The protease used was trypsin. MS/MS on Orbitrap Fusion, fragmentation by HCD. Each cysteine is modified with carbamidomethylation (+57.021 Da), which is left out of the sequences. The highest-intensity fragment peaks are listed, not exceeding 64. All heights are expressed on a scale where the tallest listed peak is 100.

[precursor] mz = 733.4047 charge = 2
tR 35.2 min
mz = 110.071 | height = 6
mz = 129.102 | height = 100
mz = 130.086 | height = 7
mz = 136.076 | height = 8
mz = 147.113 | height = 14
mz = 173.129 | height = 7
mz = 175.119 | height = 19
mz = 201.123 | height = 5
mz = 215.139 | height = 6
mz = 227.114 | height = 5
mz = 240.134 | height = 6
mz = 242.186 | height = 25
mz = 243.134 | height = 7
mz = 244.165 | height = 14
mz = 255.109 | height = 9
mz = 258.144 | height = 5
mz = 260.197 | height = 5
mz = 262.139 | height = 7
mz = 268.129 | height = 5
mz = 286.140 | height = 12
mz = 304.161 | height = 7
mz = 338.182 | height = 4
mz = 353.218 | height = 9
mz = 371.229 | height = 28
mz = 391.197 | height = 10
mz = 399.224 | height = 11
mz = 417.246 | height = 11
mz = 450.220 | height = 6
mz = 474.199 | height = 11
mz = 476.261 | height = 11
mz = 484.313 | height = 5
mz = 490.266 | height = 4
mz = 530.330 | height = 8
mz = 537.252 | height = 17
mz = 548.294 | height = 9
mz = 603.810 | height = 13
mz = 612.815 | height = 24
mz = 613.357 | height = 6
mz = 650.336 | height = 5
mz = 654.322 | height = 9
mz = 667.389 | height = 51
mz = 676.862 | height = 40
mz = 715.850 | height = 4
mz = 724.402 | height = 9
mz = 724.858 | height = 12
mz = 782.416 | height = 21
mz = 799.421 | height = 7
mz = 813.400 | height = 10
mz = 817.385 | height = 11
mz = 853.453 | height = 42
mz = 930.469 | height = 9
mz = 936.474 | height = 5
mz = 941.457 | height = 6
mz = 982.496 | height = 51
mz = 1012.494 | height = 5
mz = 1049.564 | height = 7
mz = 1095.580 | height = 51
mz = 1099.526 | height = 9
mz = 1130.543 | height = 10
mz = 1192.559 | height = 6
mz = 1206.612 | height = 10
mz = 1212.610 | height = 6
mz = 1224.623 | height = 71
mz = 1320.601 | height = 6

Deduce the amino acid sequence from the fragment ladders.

For precursor m/z 733.4047 and charge 2+: neutral mass 1464.795 Da.

y series read C-terminus first; origin at water plus a proton (19.018):
y1 175.119: +156.101 = R
y2 304.161: +129.042 = E
y3 417.246: +113.085 = L/I
y4 530.330: +113.084 = L/I
y5 667.389: +137.059 = H
y6 782.416: +115.027 = D
y7 853.453: +71.037 = A
y8 982.496: +129.043 = E
y9 1095.580: +113.084 = L/I
y10 1224.623: +129.043 = E
Remaining mass between the last y ion and MH+: 241.18 = tentatively K + L/I, order unknown

Stepping through the b ions from the N-terminus, beginning from a proton (1.007):
b2 242.186: +241.179 = tentatively K + L/I, order unknown
b3 371.229: +129.043 = E
b4 484.313: +113.084 = L/I
b5 613.357: +129.044 = E
b? 799.421: +186.064 = tentatively W, or A + D, or E + G, order unknown
b? 936.474: +137.053 = H
b? 1049.564: +113.090 = L/I
Beyond the last b ion, up to the whole peptide (MH+, less water): 398.23 = a gap, not read here

Together the steps give (241.179 Da)ELEADHLLER, with each open stretch written as its mass. L = Leu or Ile.

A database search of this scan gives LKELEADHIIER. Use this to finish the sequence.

241.179 Da is LK, whose residues add up to 241.179.
The whole peptide comes to 1464.794 Da, against 1464.795 measured.

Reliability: very strong
Interpreted peaks: y1 +R 175.119, y2 +E 304.161, y3 +I 417.246, y4 +I 530.330, y5 +H 667.389, y6 +D 782.416, y7 +A 853.453, y8 +E 982.496, y9 +L 1095.580, y9^2+ 548.294, y10 +E 1224.623, y10^2+ 612.815, y11^2+ +K 676.862, b2 +LK 242.186, b3 +E 371.229, b4 +L 484.313, b5 +E 613.357, b7 +AD 799.421, b8 +H 936.474, b9 +I 1049.564, y10-H2O 1206.612, y10-H2O^2+ 603.810, b3-H2O 353.218, precursor-H2O^2+ 724.402, int(EL-CO) 215.139, int(KE-H2O) 240.134, int(EL) 243.134, int(KE) 258.144, imm H 110.071